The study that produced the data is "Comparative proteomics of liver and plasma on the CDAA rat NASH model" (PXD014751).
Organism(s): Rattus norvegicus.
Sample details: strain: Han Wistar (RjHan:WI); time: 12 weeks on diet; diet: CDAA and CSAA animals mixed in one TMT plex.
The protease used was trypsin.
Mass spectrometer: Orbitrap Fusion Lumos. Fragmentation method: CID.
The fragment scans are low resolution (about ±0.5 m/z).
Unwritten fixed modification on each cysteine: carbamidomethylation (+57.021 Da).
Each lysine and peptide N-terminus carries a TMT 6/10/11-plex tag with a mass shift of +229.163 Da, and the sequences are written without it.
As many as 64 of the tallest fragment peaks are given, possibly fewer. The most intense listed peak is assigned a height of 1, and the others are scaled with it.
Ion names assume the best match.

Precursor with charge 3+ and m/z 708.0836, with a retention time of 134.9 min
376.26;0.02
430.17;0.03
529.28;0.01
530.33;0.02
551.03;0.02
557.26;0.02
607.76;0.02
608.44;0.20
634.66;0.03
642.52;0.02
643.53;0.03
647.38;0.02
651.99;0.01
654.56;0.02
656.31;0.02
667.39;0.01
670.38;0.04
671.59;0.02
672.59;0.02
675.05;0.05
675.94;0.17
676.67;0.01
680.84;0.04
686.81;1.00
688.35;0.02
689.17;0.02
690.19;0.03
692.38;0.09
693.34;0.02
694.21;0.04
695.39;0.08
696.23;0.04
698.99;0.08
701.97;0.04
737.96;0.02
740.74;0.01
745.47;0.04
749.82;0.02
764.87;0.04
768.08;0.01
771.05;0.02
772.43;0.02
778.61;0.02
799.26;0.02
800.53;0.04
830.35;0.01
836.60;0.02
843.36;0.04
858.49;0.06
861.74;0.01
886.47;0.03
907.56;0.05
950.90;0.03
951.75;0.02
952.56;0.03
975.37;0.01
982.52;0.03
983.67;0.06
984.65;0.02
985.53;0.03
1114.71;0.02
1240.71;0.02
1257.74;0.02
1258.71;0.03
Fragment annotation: 608.44 -> b(7)++ | 907.56 -> y(6)+ | 800.53 -> b(11)++ | 764.87 -> b(10)++ | 551.03 -> b(6)++
Proposed sequence: GILTKEDAELAM[Oxidation]K
Reliability: 95%
Calculated mass: 2121.2324 Da; Intensity explained: 12%; Bond coverage: 4 of 12; Protein: 2-Hydroxyacid oxidase 2 (Hao2, Q07523); Protein's organism: Rattus norvegicus; Precursor neutral mass: 2121.229 Da; Order not shown by the fragments: G1-E6, A8-L10, M12-K13